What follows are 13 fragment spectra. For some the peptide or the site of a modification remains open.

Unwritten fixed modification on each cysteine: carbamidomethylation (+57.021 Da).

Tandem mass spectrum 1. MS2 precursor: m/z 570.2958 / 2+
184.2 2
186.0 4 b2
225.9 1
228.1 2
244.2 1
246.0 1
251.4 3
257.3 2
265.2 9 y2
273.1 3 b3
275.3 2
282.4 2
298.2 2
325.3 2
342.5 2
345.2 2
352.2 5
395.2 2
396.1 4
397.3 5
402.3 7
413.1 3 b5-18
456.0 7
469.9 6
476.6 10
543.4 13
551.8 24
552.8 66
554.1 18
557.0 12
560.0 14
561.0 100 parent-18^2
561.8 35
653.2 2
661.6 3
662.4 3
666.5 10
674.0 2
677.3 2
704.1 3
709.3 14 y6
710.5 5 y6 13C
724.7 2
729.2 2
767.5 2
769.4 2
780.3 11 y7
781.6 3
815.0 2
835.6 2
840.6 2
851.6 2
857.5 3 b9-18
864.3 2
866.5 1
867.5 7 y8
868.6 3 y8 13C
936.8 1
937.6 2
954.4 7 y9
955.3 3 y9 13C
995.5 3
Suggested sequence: ANSSATETINK[+4.0251]
Match probability: 99%

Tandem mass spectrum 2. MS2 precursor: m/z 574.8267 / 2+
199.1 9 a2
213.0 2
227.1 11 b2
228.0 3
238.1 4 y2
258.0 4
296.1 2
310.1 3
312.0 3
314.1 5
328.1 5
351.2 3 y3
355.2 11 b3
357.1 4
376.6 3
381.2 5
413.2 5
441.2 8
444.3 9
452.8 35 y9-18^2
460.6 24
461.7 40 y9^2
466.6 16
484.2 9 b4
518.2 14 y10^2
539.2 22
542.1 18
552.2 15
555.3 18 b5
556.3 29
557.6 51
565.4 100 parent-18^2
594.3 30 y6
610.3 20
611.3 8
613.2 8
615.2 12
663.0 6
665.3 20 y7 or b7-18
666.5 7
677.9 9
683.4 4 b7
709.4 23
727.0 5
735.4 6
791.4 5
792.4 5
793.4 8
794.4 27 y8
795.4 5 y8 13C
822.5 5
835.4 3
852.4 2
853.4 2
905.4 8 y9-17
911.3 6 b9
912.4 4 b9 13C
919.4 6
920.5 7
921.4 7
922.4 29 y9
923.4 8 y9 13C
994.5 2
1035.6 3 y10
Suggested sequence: ILQEAGADISK[+4.0251]
Match probability: 99%

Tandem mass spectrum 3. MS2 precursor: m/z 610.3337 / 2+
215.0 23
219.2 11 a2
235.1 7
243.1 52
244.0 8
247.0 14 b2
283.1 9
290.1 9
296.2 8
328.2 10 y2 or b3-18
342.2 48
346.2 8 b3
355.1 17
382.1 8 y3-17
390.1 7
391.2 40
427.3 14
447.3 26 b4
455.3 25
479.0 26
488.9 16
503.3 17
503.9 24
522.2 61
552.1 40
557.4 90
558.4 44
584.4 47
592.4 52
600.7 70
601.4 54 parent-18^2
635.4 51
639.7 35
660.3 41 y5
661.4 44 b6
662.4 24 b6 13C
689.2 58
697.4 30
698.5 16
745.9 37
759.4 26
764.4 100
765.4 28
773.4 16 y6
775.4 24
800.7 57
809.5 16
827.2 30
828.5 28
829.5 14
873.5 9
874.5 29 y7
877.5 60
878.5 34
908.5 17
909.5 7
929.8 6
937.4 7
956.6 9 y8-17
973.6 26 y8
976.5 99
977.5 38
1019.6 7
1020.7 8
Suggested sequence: VFVTLTCAFR[+6.0201]
Match probability: 80%
Competing matches: none of these, probability 20%

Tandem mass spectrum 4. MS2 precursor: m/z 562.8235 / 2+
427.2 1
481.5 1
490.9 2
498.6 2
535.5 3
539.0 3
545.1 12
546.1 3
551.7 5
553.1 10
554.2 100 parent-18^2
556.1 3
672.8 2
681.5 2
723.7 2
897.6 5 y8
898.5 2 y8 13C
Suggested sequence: QVTDAETK[+4.0251]PK[+4.0251]
Match probability: 75%
Competing matches: none of these, probability 25%

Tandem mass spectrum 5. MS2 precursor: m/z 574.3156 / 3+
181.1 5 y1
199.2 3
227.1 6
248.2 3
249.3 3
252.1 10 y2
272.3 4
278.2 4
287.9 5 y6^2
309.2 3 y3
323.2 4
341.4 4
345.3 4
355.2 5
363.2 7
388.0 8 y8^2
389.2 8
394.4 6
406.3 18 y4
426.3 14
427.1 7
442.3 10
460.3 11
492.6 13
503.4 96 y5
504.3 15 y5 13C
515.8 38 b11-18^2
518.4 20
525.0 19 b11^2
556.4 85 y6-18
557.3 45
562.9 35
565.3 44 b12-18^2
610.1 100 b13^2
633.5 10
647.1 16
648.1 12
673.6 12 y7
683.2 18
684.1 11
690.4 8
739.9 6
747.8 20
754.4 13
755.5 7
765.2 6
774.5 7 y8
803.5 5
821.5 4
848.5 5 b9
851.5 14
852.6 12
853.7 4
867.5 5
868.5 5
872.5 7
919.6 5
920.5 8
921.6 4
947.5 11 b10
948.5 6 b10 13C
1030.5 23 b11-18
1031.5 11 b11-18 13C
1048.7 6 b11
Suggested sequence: SSGPTSLFAVTVAPPGAR[+6.0201]
Match probability: 99%

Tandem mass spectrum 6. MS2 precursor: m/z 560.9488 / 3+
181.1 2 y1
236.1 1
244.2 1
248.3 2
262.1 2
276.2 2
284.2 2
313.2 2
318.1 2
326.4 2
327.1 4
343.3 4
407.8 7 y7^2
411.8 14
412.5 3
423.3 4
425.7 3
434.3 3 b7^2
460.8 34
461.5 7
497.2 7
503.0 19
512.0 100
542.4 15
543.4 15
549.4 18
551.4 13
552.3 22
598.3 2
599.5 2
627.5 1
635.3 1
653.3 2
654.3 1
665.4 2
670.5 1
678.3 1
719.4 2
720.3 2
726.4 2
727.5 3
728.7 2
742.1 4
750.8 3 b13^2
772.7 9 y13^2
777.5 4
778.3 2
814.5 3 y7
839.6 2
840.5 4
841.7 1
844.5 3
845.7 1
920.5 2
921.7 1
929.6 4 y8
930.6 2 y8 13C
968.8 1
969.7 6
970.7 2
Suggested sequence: HSQYHVDGSLEK[+4.0251]DR[+6.0201]
Match probability: 80%
Competing matches: none of these, probability 20%

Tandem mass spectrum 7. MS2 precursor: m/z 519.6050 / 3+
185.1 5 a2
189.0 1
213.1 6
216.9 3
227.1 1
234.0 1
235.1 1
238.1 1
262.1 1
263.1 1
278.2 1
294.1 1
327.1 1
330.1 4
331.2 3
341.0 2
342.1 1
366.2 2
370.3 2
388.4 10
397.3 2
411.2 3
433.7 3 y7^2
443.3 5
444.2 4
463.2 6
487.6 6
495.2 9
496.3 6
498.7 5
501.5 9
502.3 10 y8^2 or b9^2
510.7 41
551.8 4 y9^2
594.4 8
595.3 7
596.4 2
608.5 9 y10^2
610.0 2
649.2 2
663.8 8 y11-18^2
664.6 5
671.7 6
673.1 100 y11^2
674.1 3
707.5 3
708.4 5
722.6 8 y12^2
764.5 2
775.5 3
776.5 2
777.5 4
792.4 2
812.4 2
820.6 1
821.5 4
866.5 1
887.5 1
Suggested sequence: LVEIVHPSQEEDR[+6.0201]
Match probability: 98%

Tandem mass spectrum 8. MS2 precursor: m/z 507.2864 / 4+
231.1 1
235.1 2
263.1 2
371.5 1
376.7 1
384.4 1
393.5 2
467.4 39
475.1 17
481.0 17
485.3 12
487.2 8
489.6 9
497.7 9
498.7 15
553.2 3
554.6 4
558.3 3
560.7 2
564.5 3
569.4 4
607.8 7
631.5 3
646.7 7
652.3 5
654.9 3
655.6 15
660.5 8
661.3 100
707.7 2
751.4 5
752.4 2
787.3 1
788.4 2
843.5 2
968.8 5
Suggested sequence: unidentified

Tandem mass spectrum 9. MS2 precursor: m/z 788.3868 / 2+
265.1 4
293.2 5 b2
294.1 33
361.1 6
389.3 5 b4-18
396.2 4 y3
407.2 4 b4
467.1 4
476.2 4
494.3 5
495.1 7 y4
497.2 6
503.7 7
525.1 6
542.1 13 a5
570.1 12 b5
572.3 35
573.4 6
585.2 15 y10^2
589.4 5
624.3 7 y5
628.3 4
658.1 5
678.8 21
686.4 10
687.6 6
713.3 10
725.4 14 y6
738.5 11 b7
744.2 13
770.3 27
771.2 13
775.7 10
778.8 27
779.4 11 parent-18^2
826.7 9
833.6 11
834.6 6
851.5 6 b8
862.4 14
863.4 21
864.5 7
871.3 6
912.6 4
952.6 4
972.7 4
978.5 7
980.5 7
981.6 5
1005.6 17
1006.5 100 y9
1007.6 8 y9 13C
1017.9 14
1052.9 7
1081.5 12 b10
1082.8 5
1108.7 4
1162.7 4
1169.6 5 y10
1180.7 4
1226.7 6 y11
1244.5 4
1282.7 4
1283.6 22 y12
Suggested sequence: YEGGYPALTEVMNK[+4.0251]
Match probability: 99%

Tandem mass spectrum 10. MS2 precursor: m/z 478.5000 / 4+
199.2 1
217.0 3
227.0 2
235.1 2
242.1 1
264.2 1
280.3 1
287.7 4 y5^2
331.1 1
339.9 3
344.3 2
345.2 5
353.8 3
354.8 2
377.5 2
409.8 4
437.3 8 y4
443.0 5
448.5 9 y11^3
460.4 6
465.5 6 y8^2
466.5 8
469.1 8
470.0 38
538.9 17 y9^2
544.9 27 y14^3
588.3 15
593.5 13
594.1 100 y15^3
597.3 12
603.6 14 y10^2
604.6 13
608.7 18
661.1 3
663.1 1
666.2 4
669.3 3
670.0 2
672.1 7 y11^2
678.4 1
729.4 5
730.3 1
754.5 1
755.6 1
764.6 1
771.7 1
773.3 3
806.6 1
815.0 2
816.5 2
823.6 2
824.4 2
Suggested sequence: K[+4.0251]FSAMHEFQNLHAQSK[+4.0251]
Match probability: 99%

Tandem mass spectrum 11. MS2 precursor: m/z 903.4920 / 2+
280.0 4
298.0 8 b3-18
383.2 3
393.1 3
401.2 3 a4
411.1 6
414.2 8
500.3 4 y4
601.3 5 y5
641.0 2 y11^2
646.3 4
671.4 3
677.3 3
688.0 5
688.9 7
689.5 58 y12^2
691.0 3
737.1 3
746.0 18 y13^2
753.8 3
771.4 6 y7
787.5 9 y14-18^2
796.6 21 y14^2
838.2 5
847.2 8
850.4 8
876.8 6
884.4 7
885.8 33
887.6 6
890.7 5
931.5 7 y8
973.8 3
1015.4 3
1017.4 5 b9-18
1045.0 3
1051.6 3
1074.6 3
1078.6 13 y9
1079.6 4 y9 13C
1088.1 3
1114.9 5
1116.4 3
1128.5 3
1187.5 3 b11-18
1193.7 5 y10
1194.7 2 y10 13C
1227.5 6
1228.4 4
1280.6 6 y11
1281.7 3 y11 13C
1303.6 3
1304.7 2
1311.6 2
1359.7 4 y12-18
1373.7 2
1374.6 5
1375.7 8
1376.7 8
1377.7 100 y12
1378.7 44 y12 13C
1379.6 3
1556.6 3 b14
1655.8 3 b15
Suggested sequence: LTTLPSDFCGLTHLVK[+4.0251]
Match probability: 99%

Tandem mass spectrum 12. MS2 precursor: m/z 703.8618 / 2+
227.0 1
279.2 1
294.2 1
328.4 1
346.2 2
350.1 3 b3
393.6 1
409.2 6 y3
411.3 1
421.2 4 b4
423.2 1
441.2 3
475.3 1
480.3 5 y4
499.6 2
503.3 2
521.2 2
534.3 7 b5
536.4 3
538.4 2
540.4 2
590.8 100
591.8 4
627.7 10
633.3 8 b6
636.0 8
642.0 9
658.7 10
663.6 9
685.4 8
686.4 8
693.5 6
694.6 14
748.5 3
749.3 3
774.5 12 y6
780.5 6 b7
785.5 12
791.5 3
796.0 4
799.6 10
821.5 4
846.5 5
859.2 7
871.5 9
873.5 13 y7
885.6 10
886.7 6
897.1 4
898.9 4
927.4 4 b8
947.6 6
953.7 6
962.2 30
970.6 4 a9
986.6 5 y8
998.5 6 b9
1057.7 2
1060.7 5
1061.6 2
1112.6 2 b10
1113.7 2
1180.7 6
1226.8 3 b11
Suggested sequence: DYAAIVFFANNR[+6.0201]
Match probability: 99%

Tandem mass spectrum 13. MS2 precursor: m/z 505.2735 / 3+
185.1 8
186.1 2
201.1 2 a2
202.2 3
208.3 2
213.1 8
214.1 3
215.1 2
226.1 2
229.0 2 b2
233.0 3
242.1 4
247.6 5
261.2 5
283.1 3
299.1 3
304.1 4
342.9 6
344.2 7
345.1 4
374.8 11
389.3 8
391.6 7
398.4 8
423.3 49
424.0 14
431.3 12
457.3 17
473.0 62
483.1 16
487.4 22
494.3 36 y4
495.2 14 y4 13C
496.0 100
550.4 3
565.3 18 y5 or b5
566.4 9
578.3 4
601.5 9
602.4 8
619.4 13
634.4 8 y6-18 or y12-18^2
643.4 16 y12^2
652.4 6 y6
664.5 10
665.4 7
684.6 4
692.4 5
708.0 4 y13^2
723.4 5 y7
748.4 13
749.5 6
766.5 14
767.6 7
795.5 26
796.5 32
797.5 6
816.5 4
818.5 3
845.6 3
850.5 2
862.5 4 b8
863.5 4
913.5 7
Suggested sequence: VEAQHILASAPTDR[+6.0201]
Match probability: 65%
Competing matches: none of these, probability 35%

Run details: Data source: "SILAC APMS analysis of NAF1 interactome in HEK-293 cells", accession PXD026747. Origin (species): Homo sapiens. Affinity purification of GFP-tagged H/ACA RNP proteins (NAF1, NHP2, GAR1) from inducible HEK293 cells with SILAC labelling against control cells without the tagged protein. The aim is to map the interactome and the assembly intermediates of box H/ACA RNPs. Proteins were cut into peptides with trypsin. Spectra from LTQ Orbitrap Elite. Expect fragment mass errors of up to 0.5 m/z.